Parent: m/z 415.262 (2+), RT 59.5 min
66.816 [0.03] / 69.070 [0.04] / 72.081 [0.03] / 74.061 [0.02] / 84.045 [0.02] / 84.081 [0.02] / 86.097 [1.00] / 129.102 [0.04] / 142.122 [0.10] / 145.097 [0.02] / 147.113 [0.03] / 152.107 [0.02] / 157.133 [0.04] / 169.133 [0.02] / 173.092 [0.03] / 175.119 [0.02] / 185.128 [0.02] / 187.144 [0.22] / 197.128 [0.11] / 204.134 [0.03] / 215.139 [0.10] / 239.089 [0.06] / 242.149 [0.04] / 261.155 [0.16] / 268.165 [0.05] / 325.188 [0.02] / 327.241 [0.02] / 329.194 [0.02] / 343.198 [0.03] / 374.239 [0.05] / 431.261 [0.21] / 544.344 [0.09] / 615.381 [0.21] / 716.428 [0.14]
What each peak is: 86.097 -> immonium L/I | 187.144 -> a2+ | 615.381 -> y7+ | 431.261 -> y5+ | 261.155 -> y3+ | 716.428 -> y8+ | 197.128 -> b2-H2O+ | 215.139 -> b2+ | 544.344 -> y6+ | 268.165 -> b3-H2O+ | 374.239 -> y4+ | 157.133 -> internal AI-CO | 242.149 -> internal AIG | 129.102 -> y1-H2O+ | 204.134 -> y2+ | 173.092 -> internal TA | 343.198 -> internal TAIG | 147.113 -> y1+ | 74.061 -> immonium T | 185.128 -> internal AI | 145.097 -> internal TA-CO | 84.081 -> immonium K-NH3
Sequence: ITAIGLGGK
Confidence: 99%
PTMs: none
Monoisotopic mass: 828.5069 Da
Explained intensity: 87%
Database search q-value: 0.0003
From protein: Ankyrin repeat and SAM domain-containing protein 3 (Anks3, Q9CZK6)
Taxon: Mus musculus
Stretches of unproven order: none

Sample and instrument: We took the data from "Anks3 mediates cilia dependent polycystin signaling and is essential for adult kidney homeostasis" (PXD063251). The sample originates from Mus musculus. Sample details: strain: Pkd1 flox/flox; Pax8rtTA; TetOCre; material: primary kidney cell culture; extract: anti-Anks3 immunoprecipitate, 75 kDa gel band. Digestion enzyme: trypsin. The experiment used Q Exactive Plus as its mass spectrometer.